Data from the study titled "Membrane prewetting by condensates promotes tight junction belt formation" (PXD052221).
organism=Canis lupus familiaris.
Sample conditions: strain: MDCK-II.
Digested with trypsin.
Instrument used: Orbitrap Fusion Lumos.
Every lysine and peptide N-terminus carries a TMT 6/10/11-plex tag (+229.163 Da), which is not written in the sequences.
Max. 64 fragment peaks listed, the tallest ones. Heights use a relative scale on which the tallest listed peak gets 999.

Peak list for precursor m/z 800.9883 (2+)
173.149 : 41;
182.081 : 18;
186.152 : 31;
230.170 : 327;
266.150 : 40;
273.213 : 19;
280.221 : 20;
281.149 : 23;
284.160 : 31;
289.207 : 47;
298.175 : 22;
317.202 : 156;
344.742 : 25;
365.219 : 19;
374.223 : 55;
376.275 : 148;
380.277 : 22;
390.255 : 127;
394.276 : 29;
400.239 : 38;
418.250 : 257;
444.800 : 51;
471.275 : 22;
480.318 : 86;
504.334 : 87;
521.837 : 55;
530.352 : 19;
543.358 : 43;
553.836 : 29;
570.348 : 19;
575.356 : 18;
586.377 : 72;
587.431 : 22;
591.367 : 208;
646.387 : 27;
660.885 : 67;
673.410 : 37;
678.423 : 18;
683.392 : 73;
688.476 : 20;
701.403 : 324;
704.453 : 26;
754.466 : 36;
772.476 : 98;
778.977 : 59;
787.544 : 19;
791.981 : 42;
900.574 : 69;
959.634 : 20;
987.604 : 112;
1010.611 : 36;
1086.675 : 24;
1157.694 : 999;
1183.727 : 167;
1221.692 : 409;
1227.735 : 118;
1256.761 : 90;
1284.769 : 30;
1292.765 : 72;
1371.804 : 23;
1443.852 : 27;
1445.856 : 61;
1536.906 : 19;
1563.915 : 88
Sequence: STPVSVPISQK (0.99)
Modified residues: only the fixed ones
Formula: C66[13C]8H127N15[15N]2O21
Monoisotopic mass: 1599.9602 Da
Matched intensity: 45%
Bonds covered: 9 of 10
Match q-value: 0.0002
From protein: Programmed cell death 6-interacting protein (PDCD6IP, A0A8C0PIN7)
Organism: Canis lupus
Residues whose order the peaks leave open: V6-P7
Peaks accounted for:
230.17 → cleaved tag
701.40 → b5
418.25 → b2
591.37 → y3
1183.73 → y9
317.20 → b1
376.28 → y1
390.26 → a2
987.60 → y7
504.33 → y2
683.39 → b5-H2O
900.57 → y6
289.21 → a1
791.98 → precursor-H2O^2
266.15 → int PVS-H2O
400.24 → b2-H2O
673.41 → a5
1010.61 → b8
284.16 → int PVS
1284.77 → y10
704.45 → y4
1086.68 → y8
298.18 → int TPV